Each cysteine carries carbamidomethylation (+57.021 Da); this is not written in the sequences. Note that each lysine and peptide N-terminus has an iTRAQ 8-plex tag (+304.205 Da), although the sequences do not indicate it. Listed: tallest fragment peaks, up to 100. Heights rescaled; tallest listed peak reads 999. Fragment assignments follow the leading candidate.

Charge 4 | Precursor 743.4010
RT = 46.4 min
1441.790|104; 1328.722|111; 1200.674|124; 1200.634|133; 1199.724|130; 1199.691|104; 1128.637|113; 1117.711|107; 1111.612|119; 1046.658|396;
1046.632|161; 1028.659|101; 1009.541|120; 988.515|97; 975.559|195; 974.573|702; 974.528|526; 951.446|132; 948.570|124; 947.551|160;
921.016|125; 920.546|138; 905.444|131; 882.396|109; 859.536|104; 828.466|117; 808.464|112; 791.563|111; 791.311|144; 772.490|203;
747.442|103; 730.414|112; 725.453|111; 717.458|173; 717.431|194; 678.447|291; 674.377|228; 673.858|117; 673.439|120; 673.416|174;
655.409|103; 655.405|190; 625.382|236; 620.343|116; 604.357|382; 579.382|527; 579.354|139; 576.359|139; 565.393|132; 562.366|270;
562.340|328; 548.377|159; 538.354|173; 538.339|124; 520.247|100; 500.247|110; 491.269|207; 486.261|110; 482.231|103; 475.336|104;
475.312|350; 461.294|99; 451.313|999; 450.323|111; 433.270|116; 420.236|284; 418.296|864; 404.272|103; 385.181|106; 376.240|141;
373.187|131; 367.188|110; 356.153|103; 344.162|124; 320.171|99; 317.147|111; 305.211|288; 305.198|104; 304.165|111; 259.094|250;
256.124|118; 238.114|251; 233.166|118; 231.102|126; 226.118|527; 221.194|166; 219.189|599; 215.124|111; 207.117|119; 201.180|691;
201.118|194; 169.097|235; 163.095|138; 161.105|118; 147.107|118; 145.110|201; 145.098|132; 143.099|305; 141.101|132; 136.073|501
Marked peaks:
451.313  y1 +K
579.382  y2 +Q
678.447  y3 +V
1046.658  y7
418.296  b1 +L
475.312  b2 +G
673.416  b4 +PT
772.490  b5 +V
859.536  b6 +S
974.528  b7 +D
562.340  y2-NH3
1028.659  y7-H2O
674.377  y10-NH3^2
655.409  b4-H2O
1328.722  b10-H2O
1441.790  b11-H2O
373.187  internal PQF
305.211  whole tag
Peptide matches: {"LGPTVSDPQFLFSCAPASLVQK": "90%"}
Mods: only the fixed ones
Formula: C121[13C]14H216N32[15N]2O38S
Precursor error: -13.3 ppm
Bonds covered: 10 of 21
Source protein: Peptidase A1 domain-containing protein (Ahy_A06g027417, A0A445CNK3)
Location: 163-184
Organism: Arachis hypogaea
Precursor neutral mass: 2969.575 Da

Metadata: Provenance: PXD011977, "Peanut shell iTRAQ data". The sample was sourced from Arachis hypogaea. Recorded for this sample: run type: fraction series; material: shell; extract: high-pH reversed-phase peptide fraction; itraq channels: mixed treatment conditions. Proteolysis: trypsin. Instrument of acquisition: TripleTOF 5600.